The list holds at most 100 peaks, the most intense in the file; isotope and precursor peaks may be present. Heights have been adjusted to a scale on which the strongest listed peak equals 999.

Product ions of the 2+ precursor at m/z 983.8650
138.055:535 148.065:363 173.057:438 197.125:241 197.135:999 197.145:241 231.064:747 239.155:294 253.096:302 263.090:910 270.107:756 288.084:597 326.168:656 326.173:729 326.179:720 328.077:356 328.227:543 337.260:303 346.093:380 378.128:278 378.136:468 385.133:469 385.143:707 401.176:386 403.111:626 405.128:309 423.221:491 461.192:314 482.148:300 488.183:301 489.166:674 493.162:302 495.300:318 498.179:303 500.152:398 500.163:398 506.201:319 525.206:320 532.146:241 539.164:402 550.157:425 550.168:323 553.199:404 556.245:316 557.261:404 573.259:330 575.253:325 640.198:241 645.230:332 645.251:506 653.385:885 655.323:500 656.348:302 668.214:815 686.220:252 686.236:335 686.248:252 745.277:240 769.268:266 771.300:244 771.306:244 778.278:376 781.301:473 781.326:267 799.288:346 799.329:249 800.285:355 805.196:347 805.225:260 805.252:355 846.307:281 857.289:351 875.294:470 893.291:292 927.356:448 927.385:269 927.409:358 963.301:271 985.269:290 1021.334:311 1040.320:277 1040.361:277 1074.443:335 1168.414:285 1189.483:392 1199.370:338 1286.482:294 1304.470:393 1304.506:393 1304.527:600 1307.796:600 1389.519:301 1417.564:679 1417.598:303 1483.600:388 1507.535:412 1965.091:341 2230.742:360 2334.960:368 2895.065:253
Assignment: GPGDDDEIQFDDIGDDDE, good
Modified residues: none
Precursor mass error: -4.1 ppm
Measured neutral mass: 1965.715 Da
Order taken from the database: G1-E7, G14-D16, D17-E18
Fragment matches: 263.090 [y2]; 532.146 [y5-H2O]; 539.164 [b6-H2O]; 550.168 [y5]; 645.230 [y6-H2O]; 668.214 [b7-H2O]; 686.220 [b7]; 778.278 [y7]; 781.301 [b8-H2O]; 875.294 [y8-H2O]; 893.291 [y8]; 927.356 [b9]; 1040.361 [y9]; 1074.443 [b10]; 1168.414 [y10]; 1189.483 [b11]; 1286.482 [b12-H2O]; 1304.506 [b12]; 1417.564 [b13]

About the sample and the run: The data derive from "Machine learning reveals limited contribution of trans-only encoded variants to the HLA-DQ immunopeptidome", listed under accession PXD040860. Material from Homo sapiens was analysed. Experimental condition: run type: fraction series; strain: IHW09084; material: HLA-homozygous B lymphoblastoid cells; medium: RPMI with 15% fetal bovine serum and sodium pyruvate; extract: HLA-DQ-bound peptides (SPVL3 antibody affinity eluate); fraction: RP-HPLC fraction 21. There was no protease digestion in this experiment. MS used: TripleTOF 5600.